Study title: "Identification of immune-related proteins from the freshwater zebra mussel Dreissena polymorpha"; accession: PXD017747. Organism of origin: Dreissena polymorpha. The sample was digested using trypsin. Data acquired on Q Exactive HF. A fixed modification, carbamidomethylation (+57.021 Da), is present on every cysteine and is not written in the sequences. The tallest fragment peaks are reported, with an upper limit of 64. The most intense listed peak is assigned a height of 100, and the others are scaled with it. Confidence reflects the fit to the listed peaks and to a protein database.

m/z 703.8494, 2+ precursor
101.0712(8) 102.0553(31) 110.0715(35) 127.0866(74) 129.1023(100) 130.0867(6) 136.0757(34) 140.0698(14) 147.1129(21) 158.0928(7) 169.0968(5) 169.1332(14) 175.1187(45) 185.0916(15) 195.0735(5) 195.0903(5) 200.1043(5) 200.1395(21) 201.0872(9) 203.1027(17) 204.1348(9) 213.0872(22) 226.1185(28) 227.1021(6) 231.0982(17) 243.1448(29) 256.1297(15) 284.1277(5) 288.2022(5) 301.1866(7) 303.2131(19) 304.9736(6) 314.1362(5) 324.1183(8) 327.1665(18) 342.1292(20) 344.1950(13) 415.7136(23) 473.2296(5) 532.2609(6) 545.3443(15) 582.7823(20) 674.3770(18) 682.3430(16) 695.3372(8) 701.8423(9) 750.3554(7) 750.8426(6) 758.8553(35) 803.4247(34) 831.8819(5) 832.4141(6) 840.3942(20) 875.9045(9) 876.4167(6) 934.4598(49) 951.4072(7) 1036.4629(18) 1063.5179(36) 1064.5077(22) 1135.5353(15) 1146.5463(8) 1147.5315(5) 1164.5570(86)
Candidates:
1. AK[Carbamyl]TEMEELERK 0.80
2. [Carbamyl]-AKTEMEELERK 0.05
The fragments leave the site open.
Measured neutral mass: 1405.684 Da
Fragment annotation, assuming the first: 102.06 (E immonium), 129.10 (y1-H2O), 130.09 (y1-NH3), 147.11 (y1), 226.12 (b2-NH3), 243.14 (b2), 303.21 (y2), 327.17 (b3-NH3), 344.20 (b3), 473.23 (b4), 532.26 (y8^2+), 545.34 (y4), 582.78 (y9^2+), 674.38 (y5), 695.34 (prec-NH3^2+), 803.42 (y6), 934.46 (y7), 1063.52 (y8), 1146.55 (y9-H2O), 1147.53 (y9-NH3), 1164.56 (y9)